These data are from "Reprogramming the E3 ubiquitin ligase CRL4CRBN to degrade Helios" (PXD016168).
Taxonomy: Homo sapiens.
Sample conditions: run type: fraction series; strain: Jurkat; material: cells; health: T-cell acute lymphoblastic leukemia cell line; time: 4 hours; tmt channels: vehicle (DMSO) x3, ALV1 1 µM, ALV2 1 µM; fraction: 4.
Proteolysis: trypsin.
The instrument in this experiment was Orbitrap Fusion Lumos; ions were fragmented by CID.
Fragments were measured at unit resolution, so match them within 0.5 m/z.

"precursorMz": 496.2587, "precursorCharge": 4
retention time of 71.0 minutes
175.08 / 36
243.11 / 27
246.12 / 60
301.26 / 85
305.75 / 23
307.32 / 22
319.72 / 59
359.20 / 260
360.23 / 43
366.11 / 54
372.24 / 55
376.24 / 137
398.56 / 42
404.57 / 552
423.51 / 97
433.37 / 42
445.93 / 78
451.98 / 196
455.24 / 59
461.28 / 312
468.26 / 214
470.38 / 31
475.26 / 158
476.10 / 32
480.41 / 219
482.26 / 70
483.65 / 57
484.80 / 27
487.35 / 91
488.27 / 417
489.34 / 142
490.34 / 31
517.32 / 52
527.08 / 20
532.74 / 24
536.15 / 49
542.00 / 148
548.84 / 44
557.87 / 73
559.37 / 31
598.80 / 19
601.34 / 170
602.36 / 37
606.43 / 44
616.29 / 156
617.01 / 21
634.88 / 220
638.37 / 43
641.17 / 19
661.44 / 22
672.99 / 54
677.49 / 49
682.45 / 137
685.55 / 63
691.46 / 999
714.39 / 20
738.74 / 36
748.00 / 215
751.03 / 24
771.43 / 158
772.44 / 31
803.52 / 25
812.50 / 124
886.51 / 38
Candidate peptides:
  [+229.1629]-DHMAQHFN[+0.9840]GLLEIAR (confidence 98%)
PTMs: a TMT 6/10/11-plex tag on the N-terminus and deamidation on N8; Formula: C84[13C]4H137N24[15N]O25S; Calculated monoisotopic mass: 1981.0043 Da; Precursor error: +0.7 ppm; Matched intensity: 68%; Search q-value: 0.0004; Protein match: Transportin-3 (TNPO3, Q9Y5L0); Order taken from the database: D1-H2, M3-H6
Annotation: {"691.46": "b10++", "404.57": "b8+++", "488.27": "y4", "461.28": "b10+++", "359.20": "y3", "634.88": "b9++", "748.00": "b11++", "601.34": "y5", "475.26": "b6++", "771.43": "y7", "542.00": "b12+++", "489.34": "y4 M+1", "682.45": "b10-H2O++", "812.50": "b12++ or b5", "423.51": "b9+++", "301.26": "y5++", "482.26": "b2", "246.12": "y2", "517.32": "y9++", "606.43": "b8++", "548.84": "b7++", "360.23": "y3 M+1", "886.51": "y8", "602.36": "y5 M+1", "175.08": "y1", "772.44": "y7 M+1", "751.03": "y13++", "714.39": "y6"}